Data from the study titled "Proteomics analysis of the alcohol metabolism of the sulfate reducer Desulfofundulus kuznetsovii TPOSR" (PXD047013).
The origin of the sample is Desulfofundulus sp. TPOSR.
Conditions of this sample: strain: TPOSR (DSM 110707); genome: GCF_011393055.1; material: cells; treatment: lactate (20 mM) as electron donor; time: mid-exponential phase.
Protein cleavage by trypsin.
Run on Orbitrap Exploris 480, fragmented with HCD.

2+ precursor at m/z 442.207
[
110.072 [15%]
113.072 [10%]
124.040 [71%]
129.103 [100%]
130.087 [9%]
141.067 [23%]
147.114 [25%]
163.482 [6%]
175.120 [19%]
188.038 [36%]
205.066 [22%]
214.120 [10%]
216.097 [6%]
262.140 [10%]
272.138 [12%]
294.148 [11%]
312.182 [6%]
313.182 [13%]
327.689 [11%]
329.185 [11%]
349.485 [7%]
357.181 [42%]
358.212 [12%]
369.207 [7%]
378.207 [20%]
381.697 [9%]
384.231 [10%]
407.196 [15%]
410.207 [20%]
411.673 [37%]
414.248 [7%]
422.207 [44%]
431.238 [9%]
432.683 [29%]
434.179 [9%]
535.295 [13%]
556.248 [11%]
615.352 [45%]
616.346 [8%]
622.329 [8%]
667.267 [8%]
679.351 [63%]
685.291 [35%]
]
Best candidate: GM(ox)GSLGAM(ox)K
Chance of being right: 0.99
PTMs: oxidation on M2 and oxidation on M8 | Monoisotopic mass: 882.3939 Da | Bonds covered: 6 of 8 | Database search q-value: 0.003 | Observed mass: 882.399 Da | Order not shown by the fragments: G1-M2, G6-A7
Annotation:
129.103 y1-H2O
130.087 y1-NH3
141.067 b2-CH4SO
147.114 y1
205.066 b2
294.148 y2
329.185 internal-SLGA
358.212 y4-CH4SO
410.207 parent-CH4SO(2+)
422.207 y4
535.295 y5
615.352 y7-CH4SO
622.329 y6
679.351 y7